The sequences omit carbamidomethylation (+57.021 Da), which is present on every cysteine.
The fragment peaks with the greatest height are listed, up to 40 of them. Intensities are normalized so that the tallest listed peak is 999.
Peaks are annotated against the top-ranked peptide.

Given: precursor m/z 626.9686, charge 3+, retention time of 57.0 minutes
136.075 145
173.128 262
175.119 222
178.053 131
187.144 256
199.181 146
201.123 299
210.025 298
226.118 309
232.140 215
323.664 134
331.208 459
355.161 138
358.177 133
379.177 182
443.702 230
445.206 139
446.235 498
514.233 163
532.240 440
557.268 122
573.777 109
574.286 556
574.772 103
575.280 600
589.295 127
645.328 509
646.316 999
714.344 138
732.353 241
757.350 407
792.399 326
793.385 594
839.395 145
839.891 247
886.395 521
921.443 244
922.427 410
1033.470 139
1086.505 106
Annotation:
  136.075 immonium Y
  173.128 a2
  175.119 y1
  201.123 b2
  226.118 internal PQ
  232.140 y2
  323.664 y6^2
  331.208 y3
  355.161 internal PQE
  358.177 internal PPY
  445.206 internal SPPY
  446.235 y4
  532.240 internal PPYSS
  557.268 y5-18
  575.280 y5
  645.328 b6
  646.316 y6
  714.344 b7-18
  732.353 b7
  793.385 y7
  839.891 y15^2
  922.427 y8
  1086.505 b10
Match: LSPPYSSPQEFAQ[Deamidated]DVGR, 0.70; LSPPYSSPQEFAQDVGR selected as M+1, 0.25
Measured neutral mass: 1877.884 Da

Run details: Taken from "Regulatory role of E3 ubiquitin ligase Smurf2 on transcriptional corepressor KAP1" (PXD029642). Organism: Homo sapiens. Sample details: strain: HEK293T; material: cells; genotype: FLAG-KAP1 overexpression. Digestion of the proteins employed trypsin. Instrument: Q Exactive (fragmentation by HCD).